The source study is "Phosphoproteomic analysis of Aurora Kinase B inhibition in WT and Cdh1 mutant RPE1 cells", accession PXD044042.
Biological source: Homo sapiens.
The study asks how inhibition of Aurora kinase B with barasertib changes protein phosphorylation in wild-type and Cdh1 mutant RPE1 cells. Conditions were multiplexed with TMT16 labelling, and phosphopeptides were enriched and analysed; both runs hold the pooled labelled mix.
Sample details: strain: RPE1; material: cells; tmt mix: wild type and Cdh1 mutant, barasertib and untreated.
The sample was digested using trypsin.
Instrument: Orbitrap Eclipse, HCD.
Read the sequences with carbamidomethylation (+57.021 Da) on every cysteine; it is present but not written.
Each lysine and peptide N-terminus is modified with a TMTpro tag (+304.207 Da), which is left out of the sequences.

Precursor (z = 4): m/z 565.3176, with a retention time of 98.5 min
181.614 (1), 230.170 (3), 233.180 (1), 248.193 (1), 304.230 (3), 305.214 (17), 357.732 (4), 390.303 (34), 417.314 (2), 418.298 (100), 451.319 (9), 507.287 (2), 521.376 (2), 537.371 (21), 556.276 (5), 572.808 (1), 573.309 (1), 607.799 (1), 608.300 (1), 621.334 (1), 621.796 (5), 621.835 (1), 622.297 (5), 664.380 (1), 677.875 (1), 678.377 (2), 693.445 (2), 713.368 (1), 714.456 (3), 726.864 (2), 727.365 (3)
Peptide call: GRLT[Phospho]PSDMPLLELK
Confidence in the match: 90%
Explained intensity: 27%
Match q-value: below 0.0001
From protein: Activating signal cointegrator 1 complex subunit 2 (ASCC2, Q9H1I8)
Position in protein: 230-243
Measured neutral mass: 2257.241 Da
Residues whose order the peaks leave open: G1-D7, P9-L10, E12-L13
Peak annotations: 451.319 [y1]; 693.445 [y3]; 556.276 [b7²⁺]; 621.796 [b8²⁺]; 726.864 [b10²⁺]; 714.456 [b4-H3PO4]; 357.732 [b4-H3PO4²⁺]; 507.287 [b7-H3PO4²⁺]; 572.808 [b8-H3PO4²⁺]; 621.334 [b9-H3PO4²⁺]; 677.875 [b10-H3PO4²⁺]; 305.214 [tag ion]; 573.309 [b8-H3PO4²⁺ M+1]; 621.835 [b9-H3PO4²⁺ M+1]; 622.297 [b8²⁺ M+1]; 678.377 [b10-H3PO4²⁺ M+1]; 727.365 [b10²⁺ M+1]